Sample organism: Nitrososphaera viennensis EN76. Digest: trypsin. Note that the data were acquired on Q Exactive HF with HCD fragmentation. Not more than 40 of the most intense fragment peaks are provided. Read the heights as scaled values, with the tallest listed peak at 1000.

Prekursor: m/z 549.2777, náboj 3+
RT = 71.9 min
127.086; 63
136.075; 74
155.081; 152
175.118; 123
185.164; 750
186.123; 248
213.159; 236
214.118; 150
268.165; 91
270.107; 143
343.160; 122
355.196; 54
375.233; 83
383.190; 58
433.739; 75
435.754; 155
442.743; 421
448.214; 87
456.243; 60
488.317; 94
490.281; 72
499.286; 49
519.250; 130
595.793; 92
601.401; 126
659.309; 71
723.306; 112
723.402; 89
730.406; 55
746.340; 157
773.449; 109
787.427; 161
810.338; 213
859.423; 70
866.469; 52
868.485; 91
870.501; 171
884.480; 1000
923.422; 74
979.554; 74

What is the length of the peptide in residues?
16 residues long.

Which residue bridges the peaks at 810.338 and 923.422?
Difference 113.084, in line with leucine or isoleucine (L/I) (residue mass 113.084).

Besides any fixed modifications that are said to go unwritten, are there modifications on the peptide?
Yes. Mods: oxidation on M11.

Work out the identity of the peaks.
| m/z | ion |
|---|---|
| 175.118 | y1 +R |
| 448.214 | y4 +GSE |
| 519.250 | y5 +A |
| 723.306 | y7 +GM(ox) |
| 810.338 | y8 +S |
| 923.422 | y9 +L |
| 595.793 | y12^2+ +PGI |
| 214.118 | b2 +NV |
| 343.160 | b3 +E |
| 456.243 | b4 +L |
| 723.402 | b7 +PGI |
| 659.309 | y7-CH4SO |
| 746.340 | y8-CH4SO |
| 859.423 | y9-CH4SO |
| 186.123 | a2 |
| 268.165 | internal LPG |

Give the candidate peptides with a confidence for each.
1. NVELPGILSGM(ox)AGSER (prob. 99%)

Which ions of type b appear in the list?
b2, b3, b4 and b7.

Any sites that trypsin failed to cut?
Missed cleavages: none.

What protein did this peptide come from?
ABC efflux transporter, ATP-binding protein (NVIE_028580, A0A060HVQ3), residues 124 to 139.